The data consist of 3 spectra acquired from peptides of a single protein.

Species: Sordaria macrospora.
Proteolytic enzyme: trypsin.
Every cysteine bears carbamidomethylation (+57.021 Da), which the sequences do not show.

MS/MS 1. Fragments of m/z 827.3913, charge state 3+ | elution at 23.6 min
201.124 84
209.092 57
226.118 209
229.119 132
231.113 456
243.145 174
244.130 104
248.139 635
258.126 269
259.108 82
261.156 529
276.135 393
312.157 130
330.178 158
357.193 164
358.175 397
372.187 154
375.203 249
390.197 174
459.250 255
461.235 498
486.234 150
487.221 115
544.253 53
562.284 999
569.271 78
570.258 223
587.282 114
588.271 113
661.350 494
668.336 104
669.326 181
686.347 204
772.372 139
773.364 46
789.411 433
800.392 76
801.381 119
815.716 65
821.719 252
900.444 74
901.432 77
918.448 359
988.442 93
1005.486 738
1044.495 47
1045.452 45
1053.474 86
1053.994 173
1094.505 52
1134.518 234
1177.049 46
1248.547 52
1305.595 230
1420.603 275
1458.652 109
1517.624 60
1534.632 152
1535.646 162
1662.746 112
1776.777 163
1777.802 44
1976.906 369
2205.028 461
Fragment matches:
| m/z | ion |
|---|---|
| 261.156 | y2 +NK |
| 390.197 | y3 +E |
| 461.235 | y4 +A |
| 562.284 | y5 +T |
| 661.350 | y6 +V |
| 789.411 | y7 +Q |
| 918.448 | y8 +E |
| 1005.486 | y9 +S |
| 1134.518 | y10 +E |
| 1248.547 | y11 +N |
| 1305.595 | y12 +G |
| 1420.603 | y13 +D |
| 1534.632 | y14 +N |
| 1662.746 | y15 +K |
| 1776.777 | y16 +N |
| 1976.906 | y18 +TV |
| 1053.474 | y19^2+ +E |
| 2205.028 | y20 +V |
| 276.135 | b2 +QF |
| 375.203 | b3 +V |
| 243.145 | y2-H2O |
| 244.130 | y2-NH3 |
| 372.187 | y3-H2O |
| 772.372 | y7-NH3 |
| 900.444 | y8-H2O |
| 901.432 | y8-NH3 |
| 988.442 | y9-NH3 |
| 1517.624 | y14-NH3 |
| 1044.495 | y19-H2O^2+ |
| 1094.505 | y20-NH3^2+ |
| 258.126 | b2-H2O |
| 259.108 | b2-NH3 |
| 357.193 | b3-H2O |
| 358.175 | b3-NH3 |
| 486.234 | b4-H2O |
| 487.221 | b4-NH3 |
| 587.282 | b5-H2O |
| 588.271 | b5-NH3 |
| 686.347 | b6-H2O |
| 800.392 | b7-H2O |
| 801.381 | b7-NH3 |
| 1458.652 | b13-NH3 |
| 248.139 | a2 |
| 821.719 | prec-NH3^3+ |
| 201.124 | int. TV |
| 229.119 | int. VE |
| 1535.646 | y14 isotope |
Suggested sequence: QFVETVNKNDGNESEQVTAENK
Confidence: 0.99

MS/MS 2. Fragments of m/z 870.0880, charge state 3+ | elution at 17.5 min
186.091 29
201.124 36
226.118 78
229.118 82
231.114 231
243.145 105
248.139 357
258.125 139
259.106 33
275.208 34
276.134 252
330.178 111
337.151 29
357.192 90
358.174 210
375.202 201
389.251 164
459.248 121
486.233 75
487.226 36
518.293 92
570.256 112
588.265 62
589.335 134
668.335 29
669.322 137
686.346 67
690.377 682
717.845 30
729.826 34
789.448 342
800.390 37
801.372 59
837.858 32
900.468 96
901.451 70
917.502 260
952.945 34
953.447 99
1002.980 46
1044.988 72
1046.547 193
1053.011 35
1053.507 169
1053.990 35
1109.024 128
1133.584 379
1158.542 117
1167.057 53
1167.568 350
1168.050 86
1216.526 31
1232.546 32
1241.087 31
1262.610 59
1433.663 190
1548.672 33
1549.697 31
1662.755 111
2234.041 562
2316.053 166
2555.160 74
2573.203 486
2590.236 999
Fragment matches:
| m/z | ion |
|---|---|
| 275.208 | y2 +KK |
| 389.251 | y3 +N |
| 518.293 | y4 +E |
| 589.335 | y5 +A |
| 690.377 | y6 +T |
| 789.448 | y7 +V |
| 917.502 | y8 +Q |
| 459.248 | y8^2+ |
| 1046.547 | y9 +E |
| 1133.584 | y10 +S |
| 1262.610 | y11 +E |
| 1433.663 | y13 +GN |
| 1662.755 | y15 +ND |
| 952.945 | y17^2+ +NK |
| 1053.011 | y19^2+ +TV |
| 2234.041 | y20 +E |
| 1167.057 | y21^2+ +V |
| 276.134 | b2 +QF |
| 375.202 | b3 +V |
| 900.468 | y8-NH3 |
| 1109.024 | y20-NH3^2+ |
| 258.125 | b2-H2O |
| 259.106 | b2-NH3 |
| 357.192 | b3-H2O |
| 358.174 | b3-NH3 |
| 486.233 | b4-H2O |
| 487.226 | b4-NH3 |
| 588.265 | b5-NH3 |
| 686.346 | b6-H2O |
| 800.390 | b7-H2O |
| 801.372 | b7-NH3 |
| 1158.542 | b10-NH3 |
| 729.826 | b13-NH3^2+ |
| 837.858 | b15-NH3^2+ |
| 2316.053 | b21-H2O |
| 248.139 | a2 |
| 201.124 | int. TV |
| 229.118 | int. VE |
| 243.145 | int. NK |
Suggested sequence: QFVETVNKNDGNESEQVTAENKK
Confidence: 0.99

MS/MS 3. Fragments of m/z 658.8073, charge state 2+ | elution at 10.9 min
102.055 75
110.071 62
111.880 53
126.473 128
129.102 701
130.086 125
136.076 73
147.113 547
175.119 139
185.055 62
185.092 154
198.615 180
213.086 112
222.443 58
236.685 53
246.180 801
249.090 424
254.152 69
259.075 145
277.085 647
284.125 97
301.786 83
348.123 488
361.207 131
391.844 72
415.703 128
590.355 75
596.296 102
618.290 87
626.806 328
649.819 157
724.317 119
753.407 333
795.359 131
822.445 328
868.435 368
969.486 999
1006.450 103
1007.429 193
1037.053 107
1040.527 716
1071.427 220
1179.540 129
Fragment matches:
| m/z | ion |
|---|---|
| 147.113 | y1 +K |
| 246.180 | y2 +V |
| 361.207 | y3 +D |
| 590.355 | y5 +TK |
| 753.407 | y6 +Y |
| 868.435 | y7 +D |
| 969.486 | y8 +T |
| 1040.527 | y9 +A |
| 277.085 | b2 +M[Oxidation]E |
| 348.123 | b3 +A |
| 1071.427 | b9 |
| 129.102 | y1-H2O |
| 130.086 | y1-NH3 |
| 213.086 | b2-CH4SO |
| 259.075 | b2-H2O |
| 284.125 | b3-CH4SO |
| 1007.429 | b9-CH4SO |
| 249.090 | a2 |
| 626.806 | prec-CH4SO^2+ |
| 102.055 | immonium E |
| 136.076 | immonium Y |
Suggested sequence: M[Oxidation]EATDYTKDVK
Confidence: 0.99

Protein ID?
Mannose-6-phosphate isomerase (SMACR_06928, A0A8S8ZS65).

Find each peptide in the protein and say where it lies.
QFVETVNKNDGNESEQVTAENK (125-146), QFVETVNKNDGNESEQVTAENKK (125-147), MEATDYTKDVK (285-295).

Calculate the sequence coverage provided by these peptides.
Coverage 8% (34/405 residues).